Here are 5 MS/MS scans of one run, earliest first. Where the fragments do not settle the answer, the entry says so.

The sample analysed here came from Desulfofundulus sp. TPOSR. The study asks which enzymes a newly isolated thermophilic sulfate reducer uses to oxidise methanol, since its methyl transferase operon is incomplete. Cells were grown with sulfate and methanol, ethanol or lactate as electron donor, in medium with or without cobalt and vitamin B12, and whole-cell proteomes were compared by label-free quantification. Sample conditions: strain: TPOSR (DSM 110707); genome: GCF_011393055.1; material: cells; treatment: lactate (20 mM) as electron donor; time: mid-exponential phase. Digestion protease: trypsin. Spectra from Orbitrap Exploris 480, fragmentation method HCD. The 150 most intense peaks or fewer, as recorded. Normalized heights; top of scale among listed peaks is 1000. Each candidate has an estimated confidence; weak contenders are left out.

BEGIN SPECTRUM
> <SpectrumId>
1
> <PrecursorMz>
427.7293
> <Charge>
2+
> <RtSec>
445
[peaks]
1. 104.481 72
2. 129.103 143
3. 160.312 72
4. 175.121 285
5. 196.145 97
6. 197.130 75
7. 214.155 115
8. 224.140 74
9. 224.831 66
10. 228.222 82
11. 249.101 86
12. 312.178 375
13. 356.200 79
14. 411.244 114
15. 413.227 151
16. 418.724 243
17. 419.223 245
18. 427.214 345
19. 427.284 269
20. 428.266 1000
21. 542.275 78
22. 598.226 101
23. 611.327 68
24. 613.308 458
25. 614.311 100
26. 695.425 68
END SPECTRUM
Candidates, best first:
1. QLAETHR (prob. 0.95)
Calculated mass: 853.4406 Da
Error: +4.0 ppm
Measured neutral mass: 853.444 Da
Ions assigned:
175.121 y1
214.155 a2
224.140 b2-H2O
312.178 y2
413.227 y3
418.724 prec-H2O^2
419.223 prec-NH3^2
542.275 y4
613.308 y5
614.311 y5 13C

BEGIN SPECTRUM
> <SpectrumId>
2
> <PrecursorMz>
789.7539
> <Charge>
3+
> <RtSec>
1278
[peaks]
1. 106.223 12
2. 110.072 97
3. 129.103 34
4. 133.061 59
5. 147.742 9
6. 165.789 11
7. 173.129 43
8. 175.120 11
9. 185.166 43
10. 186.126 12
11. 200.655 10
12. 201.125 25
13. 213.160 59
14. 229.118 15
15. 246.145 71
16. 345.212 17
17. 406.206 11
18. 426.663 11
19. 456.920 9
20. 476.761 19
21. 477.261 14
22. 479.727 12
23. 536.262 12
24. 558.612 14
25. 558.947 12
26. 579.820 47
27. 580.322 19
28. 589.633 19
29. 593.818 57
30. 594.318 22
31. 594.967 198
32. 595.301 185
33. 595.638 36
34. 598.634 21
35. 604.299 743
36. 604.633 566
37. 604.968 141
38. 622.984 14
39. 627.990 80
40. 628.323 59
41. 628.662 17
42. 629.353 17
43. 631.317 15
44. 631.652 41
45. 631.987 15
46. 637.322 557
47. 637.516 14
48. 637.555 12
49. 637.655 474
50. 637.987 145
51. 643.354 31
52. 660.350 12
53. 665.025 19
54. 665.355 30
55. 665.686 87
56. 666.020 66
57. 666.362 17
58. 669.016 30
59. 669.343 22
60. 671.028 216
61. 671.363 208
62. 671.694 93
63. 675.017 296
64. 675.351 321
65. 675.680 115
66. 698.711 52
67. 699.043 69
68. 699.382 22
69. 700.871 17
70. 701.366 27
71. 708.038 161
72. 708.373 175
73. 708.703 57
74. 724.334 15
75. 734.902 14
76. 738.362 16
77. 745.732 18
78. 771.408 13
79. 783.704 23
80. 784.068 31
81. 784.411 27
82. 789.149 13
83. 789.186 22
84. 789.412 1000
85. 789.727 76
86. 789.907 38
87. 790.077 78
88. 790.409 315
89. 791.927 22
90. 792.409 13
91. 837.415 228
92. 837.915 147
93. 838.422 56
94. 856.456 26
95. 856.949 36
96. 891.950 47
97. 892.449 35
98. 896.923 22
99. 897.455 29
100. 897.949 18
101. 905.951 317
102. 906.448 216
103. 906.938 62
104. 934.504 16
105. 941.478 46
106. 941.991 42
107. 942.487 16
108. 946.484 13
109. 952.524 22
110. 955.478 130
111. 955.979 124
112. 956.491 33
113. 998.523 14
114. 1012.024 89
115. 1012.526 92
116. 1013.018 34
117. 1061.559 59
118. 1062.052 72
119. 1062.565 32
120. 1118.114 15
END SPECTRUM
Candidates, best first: unassigned
Measured neutral mass: 2366.240 Da

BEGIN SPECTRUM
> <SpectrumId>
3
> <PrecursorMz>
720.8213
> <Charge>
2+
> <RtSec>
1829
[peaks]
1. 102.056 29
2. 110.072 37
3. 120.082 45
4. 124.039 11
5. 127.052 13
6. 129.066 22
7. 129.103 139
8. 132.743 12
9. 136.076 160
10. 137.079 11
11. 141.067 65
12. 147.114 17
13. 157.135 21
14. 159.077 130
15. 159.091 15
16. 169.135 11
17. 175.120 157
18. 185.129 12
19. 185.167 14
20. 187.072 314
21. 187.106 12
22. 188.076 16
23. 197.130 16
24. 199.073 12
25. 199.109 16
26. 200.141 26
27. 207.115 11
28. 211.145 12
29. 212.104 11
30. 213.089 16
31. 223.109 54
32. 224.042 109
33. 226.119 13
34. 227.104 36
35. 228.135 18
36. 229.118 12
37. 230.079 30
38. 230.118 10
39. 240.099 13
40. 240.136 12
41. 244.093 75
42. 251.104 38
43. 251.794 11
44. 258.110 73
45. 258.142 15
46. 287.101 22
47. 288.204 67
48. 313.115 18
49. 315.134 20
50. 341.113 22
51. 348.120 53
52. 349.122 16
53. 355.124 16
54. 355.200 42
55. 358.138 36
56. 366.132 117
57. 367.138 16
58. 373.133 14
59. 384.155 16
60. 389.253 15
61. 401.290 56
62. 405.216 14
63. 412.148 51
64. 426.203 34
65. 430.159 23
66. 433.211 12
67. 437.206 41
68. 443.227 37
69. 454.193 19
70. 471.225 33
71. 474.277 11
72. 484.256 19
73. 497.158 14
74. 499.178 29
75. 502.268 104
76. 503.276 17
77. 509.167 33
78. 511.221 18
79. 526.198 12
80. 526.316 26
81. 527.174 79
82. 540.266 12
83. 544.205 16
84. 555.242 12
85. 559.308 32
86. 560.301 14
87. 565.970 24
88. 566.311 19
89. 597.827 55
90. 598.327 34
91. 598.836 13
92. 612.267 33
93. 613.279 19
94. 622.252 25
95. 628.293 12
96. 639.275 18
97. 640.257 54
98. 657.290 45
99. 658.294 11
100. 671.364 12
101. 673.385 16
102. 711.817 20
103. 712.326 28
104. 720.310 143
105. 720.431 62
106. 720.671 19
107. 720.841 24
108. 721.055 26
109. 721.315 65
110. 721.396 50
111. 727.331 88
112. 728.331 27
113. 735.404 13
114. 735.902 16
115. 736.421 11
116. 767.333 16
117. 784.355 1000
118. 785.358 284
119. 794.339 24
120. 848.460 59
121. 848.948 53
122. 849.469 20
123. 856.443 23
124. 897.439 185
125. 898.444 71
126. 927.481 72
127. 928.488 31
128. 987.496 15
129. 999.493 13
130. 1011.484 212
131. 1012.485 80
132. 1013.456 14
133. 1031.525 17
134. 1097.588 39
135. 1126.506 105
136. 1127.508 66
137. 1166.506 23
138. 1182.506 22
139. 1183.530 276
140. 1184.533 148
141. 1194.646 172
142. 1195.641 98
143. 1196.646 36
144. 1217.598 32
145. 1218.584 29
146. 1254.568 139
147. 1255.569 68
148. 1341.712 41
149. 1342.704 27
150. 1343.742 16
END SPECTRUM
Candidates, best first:
1. GEGGGLAAM[Oxidation]M[Oxidation]PFDR (prob. 0.30)
2. none of these (prob. 0.70)
Measured neutral mass: 1439.628 Da
Ions assigned:
102.056 imm. E
120.082 imm. F
159.077 a2
175.120 y1
187.072 b2
188.076 b2 13C
244.093 b3
358.138 b5
443.227 a6
471.225 b6
711.817 prec-H2O^2
1254.568 y12
1255.569 y12 13C

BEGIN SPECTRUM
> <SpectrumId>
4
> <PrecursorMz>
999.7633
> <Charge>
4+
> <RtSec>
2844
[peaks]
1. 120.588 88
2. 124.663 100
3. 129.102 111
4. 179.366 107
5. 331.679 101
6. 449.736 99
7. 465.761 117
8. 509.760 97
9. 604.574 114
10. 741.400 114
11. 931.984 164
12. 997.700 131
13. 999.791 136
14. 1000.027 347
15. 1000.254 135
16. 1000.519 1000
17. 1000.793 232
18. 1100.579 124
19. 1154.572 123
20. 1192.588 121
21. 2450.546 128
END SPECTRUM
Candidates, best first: unknown
Measured neutral mass: 3995.024 Da

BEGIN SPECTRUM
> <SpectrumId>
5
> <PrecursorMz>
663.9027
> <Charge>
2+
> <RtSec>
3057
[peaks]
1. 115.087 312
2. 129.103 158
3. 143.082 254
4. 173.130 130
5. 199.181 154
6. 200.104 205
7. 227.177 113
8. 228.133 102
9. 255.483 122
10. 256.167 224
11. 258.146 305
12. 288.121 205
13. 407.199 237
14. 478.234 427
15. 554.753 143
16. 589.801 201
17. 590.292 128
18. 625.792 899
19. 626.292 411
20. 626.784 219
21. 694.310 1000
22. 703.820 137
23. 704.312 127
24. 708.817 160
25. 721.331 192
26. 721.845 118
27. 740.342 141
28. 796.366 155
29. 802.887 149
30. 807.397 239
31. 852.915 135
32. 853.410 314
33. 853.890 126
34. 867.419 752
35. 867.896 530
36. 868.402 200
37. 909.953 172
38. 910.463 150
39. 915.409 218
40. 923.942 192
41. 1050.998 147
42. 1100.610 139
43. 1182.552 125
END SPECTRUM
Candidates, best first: not identified
Measured neutral mass: 1325.791 Da